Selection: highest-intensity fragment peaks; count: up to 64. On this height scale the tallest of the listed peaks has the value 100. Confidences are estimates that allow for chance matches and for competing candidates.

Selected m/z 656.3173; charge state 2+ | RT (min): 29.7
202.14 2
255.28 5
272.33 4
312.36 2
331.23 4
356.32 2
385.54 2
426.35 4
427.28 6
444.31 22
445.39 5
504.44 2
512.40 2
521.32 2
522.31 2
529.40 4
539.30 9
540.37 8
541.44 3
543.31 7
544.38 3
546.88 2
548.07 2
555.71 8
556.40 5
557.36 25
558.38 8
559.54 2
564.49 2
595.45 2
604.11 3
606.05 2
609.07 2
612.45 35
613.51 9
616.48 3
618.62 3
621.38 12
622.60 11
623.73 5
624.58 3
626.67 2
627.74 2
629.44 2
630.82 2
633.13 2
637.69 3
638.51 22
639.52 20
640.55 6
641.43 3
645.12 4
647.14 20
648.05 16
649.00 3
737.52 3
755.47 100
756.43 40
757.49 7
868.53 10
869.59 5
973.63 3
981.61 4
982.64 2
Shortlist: {"NSELIPN(+0.98)GSSHR": "very likely, 95%"}
Formula: C53H86N18O21 | Theoretical neutral mass: 1310.6215 Da | Mass error: -1.1 ppm | Matched intensity: 50% | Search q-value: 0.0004 | Protein match: Protein furry homolog (Fry, E9Q8I9) | Precursor neutral mass: 1310.620 Da | Residues whose order the peaks leave open: N1-S2, P6-N7, G8-S10, H11-R12
Assigned peaks: 312.36 [y2] | 543.31 [y5] | 755.47 [y7] | 868.53 [y8] | 981.61 [y9] | 202.14 [b2] | 331.23 [b3] | 444.31 [b4] | 557.36 [b5] | 426.35 [b4-H2O] | 427.28 [b4-NH3] | 539.30 [b5-H2O] | 529.40 [a5] | 445.39 [b4 M+1] | 544.38 [y5 M+1] | 558.38 [b5 M+1] | 756.43 [y7 M+1] | 869.59 [y8 M+1]

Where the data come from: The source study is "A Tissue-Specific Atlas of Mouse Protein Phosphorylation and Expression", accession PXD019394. Sample source (organism): Mus musculus. Recorded for this sample: run type: fraction series; material: brain; extract: whole proteome, in-gel tryptic digest; fraction: 2. Peptides were produced with trypsin as the protease. The spectra come from LTQ Orbitrap, and fragmentation was by CID. Fragment masses are of low resolution, good to about 0.5 m/z.